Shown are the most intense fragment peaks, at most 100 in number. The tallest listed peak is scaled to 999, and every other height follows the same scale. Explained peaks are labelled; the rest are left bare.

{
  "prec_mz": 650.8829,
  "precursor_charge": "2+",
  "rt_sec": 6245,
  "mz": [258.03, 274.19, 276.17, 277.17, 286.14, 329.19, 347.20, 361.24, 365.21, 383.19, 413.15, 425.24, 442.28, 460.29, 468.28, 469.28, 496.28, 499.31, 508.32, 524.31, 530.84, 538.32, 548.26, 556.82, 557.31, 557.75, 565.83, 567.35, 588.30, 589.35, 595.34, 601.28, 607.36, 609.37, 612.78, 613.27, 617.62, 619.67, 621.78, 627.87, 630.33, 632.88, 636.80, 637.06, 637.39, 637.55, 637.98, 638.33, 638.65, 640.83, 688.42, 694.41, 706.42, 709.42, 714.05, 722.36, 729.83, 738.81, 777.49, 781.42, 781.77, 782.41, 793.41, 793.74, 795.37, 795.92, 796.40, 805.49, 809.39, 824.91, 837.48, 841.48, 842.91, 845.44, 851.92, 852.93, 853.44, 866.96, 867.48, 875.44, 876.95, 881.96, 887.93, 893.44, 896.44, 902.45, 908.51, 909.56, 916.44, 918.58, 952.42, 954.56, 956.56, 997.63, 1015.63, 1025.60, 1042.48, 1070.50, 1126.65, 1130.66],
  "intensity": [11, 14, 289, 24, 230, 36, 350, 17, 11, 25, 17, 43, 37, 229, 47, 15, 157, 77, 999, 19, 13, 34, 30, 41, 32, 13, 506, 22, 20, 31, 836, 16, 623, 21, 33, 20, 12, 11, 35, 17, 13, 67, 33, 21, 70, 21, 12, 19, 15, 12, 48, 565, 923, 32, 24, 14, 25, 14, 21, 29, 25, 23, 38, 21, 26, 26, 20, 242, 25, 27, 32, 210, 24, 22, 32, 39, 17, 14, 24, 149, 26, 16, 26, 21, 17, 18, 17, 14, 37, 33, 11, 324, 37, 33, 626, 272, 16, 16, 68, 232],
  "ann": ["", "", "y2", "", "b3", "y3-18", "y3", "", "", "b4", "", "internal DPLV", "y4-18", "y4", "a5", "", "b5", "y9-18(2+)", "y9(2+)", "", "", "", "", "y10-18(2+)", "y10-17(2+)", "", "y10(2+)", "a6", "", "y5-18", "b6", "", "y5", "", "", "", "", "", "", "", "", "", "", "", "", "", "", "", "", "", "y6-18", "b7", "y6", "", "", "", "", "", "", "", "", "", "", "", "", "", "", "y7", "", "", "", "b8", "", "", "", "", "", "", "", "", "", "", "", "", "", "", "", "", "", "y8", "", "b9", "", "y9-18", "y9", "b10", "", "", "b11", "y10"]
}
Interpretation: GLDPLVVFLATR
ID confidence: 0.99
Could also be: none
Theoretical neutral mass: 1299.7551 Da; Precursor error: -2.9 ppm; Share of listed intensity explained: 83%; Bonds covered: 10 of 11; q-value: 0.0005; Order taken from the database: G1-L2

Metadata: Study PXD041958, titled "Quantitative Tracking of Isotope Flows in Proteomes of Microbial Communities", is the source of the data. The study develops a proteomic stable isotope probing method that identifies and quantifies 15N incorporation into thousands of proteins from microbial community samples. It was validated with acid mine drainage biofilm standards of known 15N enrichment and then used to follow 15N flow from established into regrowing biofilms over time. These runs are repeat injections of one dynamic SIP sample at the first time point. The sample: organism: acid mine drainage microbial community; material: biofilm; time: time point 0; setting: laboratory bioreactor, 40 °C, aerobic. The proteins had been digested by trypsin. Fragmentation: CID; instrument: LTQ Orbitrap Velos.